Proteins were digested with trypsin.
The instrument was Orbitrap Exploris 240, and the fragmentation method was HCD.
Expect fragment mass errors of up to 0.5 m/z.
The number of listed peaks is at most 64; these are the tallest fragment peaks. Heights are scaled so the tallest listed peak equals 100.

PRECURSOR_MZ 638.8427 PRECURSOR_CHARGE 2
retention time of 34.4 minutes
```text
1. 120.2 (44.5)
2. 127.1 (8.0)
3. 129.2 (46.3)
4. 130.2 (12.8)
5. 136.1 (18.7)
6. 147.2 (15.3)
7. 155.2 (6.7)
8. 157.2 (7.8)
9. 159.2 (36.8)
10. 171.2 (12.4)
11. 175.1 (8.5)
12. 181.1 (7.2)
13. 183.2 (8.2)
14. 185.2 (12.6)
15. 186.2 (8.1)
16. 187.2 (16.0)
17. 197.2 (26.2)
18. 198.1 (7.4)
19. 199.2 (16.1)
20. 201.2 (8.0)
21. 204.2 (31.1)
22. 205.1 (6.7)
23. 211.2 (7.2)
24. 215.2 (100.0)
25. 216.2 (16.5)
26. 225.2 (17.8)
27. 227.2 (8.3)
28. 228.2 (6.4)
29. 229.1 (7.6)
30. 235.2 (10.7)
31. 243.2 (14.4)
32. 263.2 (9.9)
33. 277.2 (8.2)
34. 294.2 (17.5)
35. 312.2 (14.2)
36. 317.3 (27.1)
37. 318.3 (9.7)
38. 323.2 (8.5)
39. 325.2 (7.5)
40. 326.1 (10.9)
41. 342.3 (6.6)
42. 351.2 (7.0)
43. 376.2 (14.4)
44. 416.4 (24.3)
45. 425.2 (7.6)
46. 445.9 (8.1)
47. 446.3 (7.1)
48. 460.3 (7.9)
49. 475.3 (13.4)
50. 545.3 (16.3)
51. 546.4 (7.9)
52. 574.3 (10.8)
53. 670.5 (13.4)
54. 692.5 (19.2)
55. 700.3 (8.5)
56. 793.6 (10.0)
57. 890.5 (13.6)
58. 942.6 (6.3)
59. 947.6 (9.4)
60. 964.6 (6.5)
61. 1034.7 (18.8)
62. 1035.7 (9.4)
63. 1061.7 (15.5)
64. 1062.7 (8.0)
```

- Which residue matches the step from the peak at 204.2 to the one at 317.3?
  The peaks are 113.1 apart, matching leucine or isoleucine (L/I) with residue mass 113.1.

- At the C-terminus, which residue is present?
  K, that is, lysine.

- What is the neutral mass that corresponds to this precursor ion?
  Mass (neutral) 1275.671 Da, computed as (m/z − 1.00728) × 2.

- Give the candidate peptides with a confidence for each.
  * ELSGPTFEVLGK [very strong]

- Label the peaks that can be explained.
  y1 +K 147.2; y2 +G 204.2; y3 +L 317.3; y4 +V 416.4; y5 +E 545.3; y6 +F 692.5; y7 +T 793.6; y8 +P 890.5; y8^2+ 445.9; y9 +G 947.6; y10 +S 1034.7; y11^2+ +L 574.3; b2 +EL 243.2; y1-18 129.2; y2-17 187.2; b2-18 225.2; b3-18 312.2; b9-18 942.6; a2 215.2; immonium F 120.2; y5 13C 546.4; y10 13C 1035.7

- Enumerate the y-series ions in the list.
  y1, y2, y3, y4, y5, y6, y7, y8, y9, y10 and y11.

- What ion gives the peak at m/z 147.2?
  m/z 147.2 corresponds to y1, i.e. the last residue (K), charge 1+.